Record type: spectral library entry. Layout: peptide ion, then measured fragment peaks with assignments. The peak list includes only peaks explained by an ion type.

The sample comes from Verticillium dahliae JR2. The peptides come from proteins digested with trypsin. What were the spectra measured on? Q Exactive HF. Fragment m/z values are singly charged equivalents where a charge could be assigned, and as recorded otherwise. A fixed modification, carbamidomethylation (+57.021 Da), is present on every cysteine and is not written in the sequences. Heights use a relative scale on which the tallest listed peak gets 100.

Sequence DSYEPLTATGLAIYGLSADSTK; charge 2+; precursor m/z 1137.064
183.150 34 internal PL-CO
203.065 5 b2
211.144 24 internal PL
293.113 29 internal YE
294.181 19 internal PLT-H2O
312.191 31 internal PLT
335.194 7 y3
348.119 48 b3-H2O
366.130 18 b3
383.229 9 internal PLTA
405.214 11 internal AIYG
450.219 8 y4
495.170 8 b4
521.255 11 y5
608.288 55 y6
778.394 66 y8
806.354 7 b7
859.372 9 b8-H2O
889.982 6 y18^2
941.460 100 y9
1054.547 36 y10
1125.571 91 y11
1238.668 10 y12
1295.676 96 y13
1396.729 65 y14
1467.769 59 y15
1568.825 64 y16
1778.950 98 y18
Estimated probability: 99%